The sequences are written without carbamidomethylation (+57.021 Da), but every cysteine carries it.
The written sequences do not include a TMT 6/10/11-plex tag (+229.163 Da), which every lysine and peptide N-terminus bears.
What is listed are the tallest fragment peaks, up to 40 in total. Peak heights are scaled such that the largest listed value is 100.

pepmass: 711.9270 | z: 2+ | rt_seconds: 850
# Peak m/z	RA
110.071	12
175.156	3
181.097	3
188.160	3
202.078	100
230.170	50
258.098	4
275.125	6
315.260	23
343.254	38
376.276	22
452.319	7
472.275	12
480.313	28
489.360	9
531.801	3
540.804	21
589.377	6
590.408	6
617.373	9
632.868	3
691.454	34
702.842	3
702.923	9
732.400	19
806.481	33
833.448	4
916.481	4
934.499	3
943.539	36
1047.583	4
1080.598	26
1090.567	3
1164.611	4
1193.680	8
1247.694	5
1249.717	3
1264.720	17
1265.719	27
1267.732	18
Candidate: IHHDTTLK - 60%; else LHHDTTLK - 40%
Leucine and isoleucine cannot be told apart here.
Ions assigned, assuming the first:
- imm H, 110.07
- intact tag, 230.17
- int(HH), 275.13
- a(1), 315.26
- b(1), 343.25
- y(1), 376.28
- a(2), 452.32
- y(6)²⁺, 472.28
- b(2), 480.31
- y(2), 489.36
- y(7)-H2O²⁺, 531.80
- y(7)²⁺, 540.80
- a(3), 589.38
- y(3), 590.41
- b(3), 617.37
- y(4), 691.45
- precursor-H2O²⁺, 702.92
- b(4), 732.40
- y(5), 806.48
- b(5), 833.45
- b(6)-H2O, 916.48
- b(6), 934.50
- y(6), 943.54
- b(7), 1047.58
- y(7), 1080.60

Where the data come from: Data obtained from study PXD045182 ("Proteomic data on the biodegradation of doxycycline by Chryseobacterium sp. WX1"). The sample is from Chryseobacterium sp. P567. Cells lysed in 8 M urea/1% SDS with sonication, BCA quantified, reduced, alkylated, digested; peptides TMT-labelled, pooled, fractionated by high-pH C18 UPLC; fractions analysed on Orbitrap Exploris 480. The sample: strain: WX1; material: cells; time: 24 h; medium: doxycycline degradation medium. Peptides were produced with trypsin as the protease. For these measurements the instrument was Orbitrap Exploris 480 and fragmentation was done by HCD.